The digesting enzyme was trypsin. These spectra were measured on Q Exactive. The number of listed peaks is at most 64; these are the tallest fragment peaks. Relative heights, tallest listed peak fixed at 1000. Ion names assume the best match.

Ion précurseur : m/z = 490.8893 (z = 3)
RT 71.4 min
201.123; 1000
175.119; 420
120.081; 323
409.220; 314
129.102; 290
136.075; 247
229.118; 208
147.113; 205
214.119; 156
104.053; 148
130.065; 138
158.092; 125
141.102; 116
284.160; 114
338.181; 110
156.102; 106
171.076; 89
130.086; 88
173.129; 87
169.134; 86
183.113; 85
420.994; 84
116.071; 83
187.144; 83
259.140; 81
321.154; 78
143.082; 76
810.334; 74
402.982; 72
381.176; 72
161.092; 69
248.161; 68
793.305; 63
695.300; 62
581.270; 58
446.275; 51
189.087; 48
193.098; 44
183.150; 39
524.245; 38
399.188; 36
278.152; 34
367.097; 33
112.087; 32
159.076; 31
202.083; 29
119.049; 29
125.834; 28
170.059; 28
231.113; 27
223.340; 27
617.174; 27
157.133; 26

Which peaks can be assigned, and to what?
| m/z | ion |
|---|---|
| 175.119 | y1 +R |
| 338.181 | y2 +Y |
| 409.220 | y3 +A |
| 524.245 | y4 +D |
| 581.270 | y5 +G |
| 810.334 | y7 +DN |
| 229.118 | b2 +DI |
| 158.092 | y1-NH3 |
| 321.154 | y2-NH3 |
| 793.305 | y7-NH3 |
| 399.188 | b4-H2O |
| 201.123 | a2 |
| 161.092 | internal ST-CO |
| 171.076 | internal ST-H2O |
| 189.087 | internal ST |
| 104.053 | imm. M |
| 112.087 | imm. R-NH3 |
| 136.075 | imm. Y |

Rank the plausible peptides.
DISTLMDNGDAYR
Confidence: 0.99

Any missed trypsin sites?
None present.

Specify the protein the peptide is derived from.
Adenine phosphoribosyltransferase (apt, A0A0B6ANZ9), residues 22 to 34.

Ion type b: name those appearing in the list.
b2.